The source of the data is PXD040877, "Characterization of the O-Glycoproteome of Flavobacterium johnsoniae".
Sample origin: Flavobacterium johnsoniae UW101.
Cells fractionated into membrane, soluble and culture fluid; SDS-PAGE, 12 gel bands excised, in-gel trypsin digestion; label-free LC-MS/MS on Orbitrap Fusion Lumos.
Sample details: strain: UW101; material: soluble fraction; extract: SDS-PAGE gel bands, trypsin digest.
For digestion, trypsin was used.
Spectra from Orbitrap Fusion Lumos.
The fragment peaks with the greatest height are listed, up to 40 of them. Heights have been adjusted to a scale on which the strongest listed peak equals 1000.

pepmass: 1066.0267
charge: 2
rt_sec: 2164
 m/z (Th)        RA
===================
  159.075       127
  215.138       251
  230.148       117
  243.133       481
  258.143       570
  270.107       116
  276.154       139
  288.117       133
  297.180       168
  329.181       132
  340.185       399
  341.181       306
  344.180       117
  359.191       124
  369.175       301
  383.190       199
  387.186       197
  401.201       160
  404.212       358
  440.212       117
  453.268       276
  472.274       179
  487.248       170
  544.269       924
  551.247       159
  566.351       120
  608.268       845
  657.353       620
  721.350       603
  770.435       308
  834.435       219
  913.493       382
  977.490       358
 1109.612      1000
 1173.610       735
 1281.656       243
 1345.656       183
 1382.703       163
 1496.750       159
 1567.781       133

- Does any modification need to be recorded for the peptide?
  Yes, record methylation on E13 and oxidation on M17.

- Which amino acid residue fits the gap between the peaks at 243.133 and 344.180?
  It works out to 101.047, which fits threonine (T) (residue mass 101.048).

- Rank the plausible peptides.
  1) IETGVANTGDPVE[Methyl]IIGM[Oxidation]GAEK | 90%

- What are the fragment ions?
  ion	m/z
internal TG	159.075
a2	215.138
b2	243.133
y2-H2O	258.143
internal GDP	270.107
y2	276.154
internal ETG	288.117
y3-H2O	329.181
internal PVE[Methyl]	340.185
b3	344.180
internal GDPV	369.175
b4-H2O	383.190
y4-NH3	387.186
b4	401.201
y4	404.212
internal PVE[Methyl]I	453.268
y5-CH4SO	487.248
y6-CH4SO	544.269
y5	551.247
internal PVE[Methyl]II	566.351
y6	608.268
y7-CH4SO	657.353
y7	721.350
y8-CH4SO	770.435
y8	834.435
y9-CH4SO	913.493
y9	977.490
y11-CH4SO	1109.612
y11	1173.610
y13-CH4SO	1281.656
y13	1345.656
y14-CH4SO	1382.703
y15-CH4SO	1496.750
y16-CH4SO	1567.781

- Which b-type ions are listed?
  b2, b3 and b4.

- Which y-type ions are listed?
  y2, y4, y5, y6, y7, y8, y9, y11 and y13.